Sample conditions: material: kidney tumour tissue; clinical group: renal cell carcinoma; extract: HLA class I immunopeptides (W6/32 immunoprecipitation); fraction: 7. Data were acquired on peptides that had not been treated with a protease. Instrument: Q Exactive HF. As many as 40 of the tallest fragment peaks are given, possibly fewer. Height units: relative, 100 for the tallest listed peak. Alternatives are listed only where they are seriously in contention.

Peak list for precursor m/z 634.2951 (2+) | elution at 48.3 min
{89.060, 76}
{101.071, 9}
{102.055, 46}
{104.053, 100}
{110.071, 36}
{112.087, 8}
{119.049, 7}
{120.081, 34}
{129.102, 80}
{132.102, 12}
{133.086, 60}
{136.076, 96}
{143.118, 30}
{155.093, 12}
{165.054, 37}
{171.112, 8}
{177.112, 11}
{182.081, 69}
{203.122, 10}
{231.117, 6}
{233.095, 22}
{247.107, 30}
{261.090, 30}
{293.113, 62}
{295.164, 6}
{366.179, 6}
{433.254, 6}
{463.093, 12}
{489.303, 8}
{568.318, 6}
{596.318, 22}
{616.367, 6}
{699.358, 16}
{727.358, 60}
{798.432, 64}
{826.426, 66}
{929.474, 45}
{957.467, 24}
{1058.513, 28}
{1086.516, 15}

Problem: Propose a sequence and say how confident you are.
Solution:
  RYLYMVMEY - 99%

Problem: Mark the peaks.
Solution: 104.053: imm M, 136.076: imm Y, 182.081: y1+, 826.426: b6+, 798.432: a6+, 293.113: y2-H2O+, 727.358: b5+, 102.055: imm E, 929.474: a7+, 261.090: internal-ME, 1058.513: a8+, 957.467: b7+, 233.095: internal-ME-CO, 596.318: b4+, 1086.516: b8+, 203.122: internal-MV-CO, 112.087: imm R-NH3, 231.117: internal-MV, 433.254: b3+

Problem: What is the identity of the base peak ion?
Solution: At m/z 104.053: imm M, corresponding to the immonium ion of methionine.

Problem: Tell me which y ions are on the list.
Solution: y1.

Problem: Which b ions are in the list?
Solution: b3, b4, b5, b6, b7 and b8.

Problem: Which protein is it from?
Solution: Rho-associated protein kinase 1 (ROCK1, Q13464), residues 147 to 155 (shared; other genes: 1).